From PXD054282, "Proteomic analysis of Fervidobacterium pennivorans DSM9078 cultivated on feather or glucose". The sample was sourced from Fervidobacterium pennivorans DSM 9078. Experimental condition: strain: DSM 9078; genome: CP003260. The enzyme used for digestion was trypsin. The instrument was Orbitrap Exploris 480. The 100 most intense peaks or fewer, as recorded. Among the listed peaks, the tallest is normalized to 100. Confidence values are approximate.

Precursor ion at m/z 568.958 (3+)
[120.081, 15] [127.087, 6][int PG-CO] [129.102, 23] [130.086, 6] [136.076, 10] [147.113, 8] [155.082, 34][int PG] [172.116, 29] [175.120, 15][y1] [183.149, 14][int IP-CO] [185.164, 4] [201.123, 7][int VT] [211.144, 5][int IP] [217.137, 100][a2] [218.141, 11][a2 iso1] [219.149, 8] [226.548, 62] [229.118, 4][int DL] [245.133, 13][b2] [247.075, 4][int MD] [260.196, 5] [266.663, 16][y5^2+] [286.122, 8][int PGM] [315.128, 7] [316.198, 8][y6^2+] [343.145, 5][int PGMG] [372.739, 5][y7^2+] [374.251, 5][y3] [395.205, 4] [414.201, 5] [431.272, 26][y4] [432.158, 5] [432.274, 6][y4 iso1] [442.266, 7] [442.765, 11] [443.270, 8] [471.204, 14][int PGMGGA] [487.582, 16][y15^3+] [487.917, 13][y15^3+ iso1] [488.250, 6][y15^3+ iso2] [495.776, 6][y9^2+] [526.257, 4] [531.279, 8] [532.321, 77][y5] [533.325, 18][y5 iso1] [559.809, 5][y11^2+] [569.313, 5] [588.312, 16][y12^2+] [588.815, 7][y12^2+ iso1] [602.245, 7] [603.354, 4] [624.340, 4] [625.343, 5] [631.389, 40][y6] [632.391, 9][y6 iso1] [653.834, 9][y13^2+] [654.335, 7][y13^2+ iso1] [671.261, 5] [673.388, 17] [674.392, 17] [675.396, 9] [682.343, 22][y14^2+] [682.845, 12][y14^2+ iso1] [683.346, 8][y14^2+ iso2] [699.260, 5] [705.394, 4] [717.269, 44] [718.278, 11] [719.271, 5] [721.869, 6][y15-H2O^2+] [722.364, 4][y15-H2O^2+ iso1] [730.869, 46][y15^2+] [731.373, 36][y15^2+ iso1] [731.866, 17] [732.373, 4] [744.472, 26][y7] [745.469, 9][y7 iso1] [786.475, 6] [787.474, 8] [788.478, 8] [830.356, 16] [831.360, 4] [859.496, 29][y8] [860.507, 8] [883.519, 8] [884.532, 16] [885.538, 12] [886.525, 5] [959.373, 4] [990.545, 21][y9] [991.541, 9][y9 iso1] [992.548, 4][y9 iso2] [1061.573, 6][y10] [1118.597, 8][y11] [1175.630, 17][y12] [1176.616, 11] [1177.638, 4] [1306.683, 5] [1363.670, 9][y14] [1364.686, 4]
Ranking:
- MIPGMGGAMDLVTGAKR (confidence 99%)
Modifications: none
Calculated monoisotopic mass: 1703.8521 Da
Bond coverage: 14 of 16
Protein match: 3-oxoacid CoA-transferase, B subunit (Ferpe_0537, H9UAY2)
Protein positions: 123-139
Organism: Fervidobacterium pennivorans
Observed mass: 1703.852 Da
Residues whose order the peaks leave open: M1-I2, A15-K16